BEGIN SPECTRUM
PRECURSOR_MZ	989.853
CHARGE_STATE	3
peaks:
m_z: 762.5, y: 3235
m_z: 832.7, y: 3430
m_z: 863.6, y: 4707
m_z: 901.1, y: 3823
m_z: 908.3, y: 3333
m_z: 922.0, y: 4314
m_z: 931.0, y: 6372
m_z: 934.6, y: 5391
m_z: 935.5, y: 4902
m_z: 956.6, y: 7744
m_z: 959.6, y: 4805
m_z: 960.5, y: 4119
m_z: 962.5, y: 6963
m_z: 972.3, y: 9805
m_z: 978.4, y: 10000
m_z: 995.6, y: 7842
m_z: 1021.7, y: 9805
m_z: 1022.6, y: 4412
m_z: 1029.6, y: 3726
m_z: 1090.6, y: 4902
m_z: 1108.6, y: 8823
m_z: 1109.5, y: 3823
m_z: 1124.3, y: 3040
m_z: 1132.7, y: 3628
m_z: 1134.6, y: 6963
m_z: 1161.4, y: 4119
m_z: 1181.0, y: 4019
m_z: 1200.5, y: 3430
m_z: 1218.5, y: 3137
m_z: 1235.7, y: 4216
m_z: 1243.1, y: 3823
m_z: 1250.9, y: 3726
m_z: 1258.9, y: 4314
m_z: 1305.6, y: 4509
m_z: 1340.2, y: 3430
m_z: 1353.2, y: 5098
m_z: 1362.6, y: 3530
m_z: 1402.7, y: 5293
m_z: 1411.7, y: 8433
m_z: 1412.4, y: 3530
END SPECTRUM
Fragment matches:
762.5: y7
863.6: y8 +T
934.6: y9 +A
1021.7: y10 +S
1134.6: y11 +L
1235.7: y12 +T
832.7: y16^2+
931.0: y18^2+ +PV
1258.9: y24^2+
1340.2: y25^2+ +Y
995.6: b9
1108.6: b10 +I
1161.4: b22^2+
1305.6: b25^2+ +SNS
1411.7: b27^2+ +IV
1022.6: y10 M+1
1109.5: b10 M+1
Best match: SSNYTIDTLIPVIESVTLSATDSNSIVK [good]
Formula: C129H215N31O48 | Theoretical neutral mass: 2966.5336 Da | Intensity explained: 46% | Bond coverage: 14 of 27 | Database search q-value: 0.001 | Precursor neutral mass: 2966.537 Da | Order taken from the database: S1-N3, T5-L9, P11-V12, I13-V16, S23-S25, I26-V27

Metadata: Species in the dataset: Bathymodiolus thermophilus and Bathymodiolus azoricus. Sample conditions: material: gill tissue. Enzyme used for proteolysis: trypsin. Fragment m/z values are accurate only to about 0.5.